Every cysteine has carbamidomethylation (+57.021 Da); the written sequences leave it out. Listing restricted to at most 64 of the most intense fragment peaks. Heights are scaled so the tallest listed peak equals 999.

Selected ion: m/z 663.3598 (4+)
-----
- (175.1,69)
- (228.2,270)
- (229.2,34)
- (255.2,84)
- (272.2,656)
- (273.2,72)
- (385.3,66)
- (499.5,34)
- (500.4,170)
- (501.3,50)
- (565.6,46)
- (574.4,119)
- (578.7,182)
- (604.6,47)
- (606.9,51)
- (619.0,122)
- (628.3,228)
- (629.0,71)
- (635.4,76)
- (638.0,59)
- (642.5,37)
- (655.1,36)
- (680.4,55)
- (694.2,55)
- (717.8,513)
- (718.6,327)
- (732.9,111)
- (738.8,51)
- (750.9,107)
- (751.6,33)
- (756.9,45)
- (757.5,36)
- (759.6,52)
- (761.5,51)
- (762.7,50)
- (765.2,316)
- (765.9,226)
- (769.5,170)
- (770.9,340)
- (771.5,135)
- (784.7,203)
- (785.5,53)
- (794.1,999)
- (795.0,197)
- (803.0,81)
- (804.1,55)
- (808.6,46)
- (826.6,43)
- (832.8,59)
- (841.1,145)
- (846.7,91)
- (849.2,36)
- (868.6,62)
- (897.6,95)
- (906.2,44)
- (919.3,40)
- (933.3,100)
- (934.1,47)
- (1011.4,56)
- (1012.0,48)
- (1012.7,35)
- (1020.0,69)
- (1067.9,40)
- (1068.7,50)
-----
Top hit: INIPPQRGPRPIREAGEPGDVEPR - 90%
Formula: C114H188N38O35 | Precursor mass error: +0.1 ppm | Backbone bonds with an ion: 10 of 23 | Source protein: Ras GTPase-activating protein-binding protein 1 (G3bp1, P97855) | Protein's organism: Mus musculus | Observed mass: 2649.410 Da | Stretches of unproven order: P4-R10, P11-R13, E14-E17, P18-D20
Fragment ions:
mz,ion
175.1,y1
272.2,y2
500.4,y4
769.5,y7
578.7,y11++
761.5,y14++
770.9,y21+++
846.7,y23+++
228.2,b2
628.3,b17+++
717.8,b20+++
750.9,b21+++
794.1,b22+++
255.2,y2-NH3
501.3,y4 iso1

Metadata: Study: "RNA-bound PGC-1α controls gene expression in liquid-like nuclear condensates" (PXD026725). The sample was sourced from Mus musculus. Proteins were proteolysed with trypsin. Fragments were measured at unit resolution, so match them within 0.5 m/z.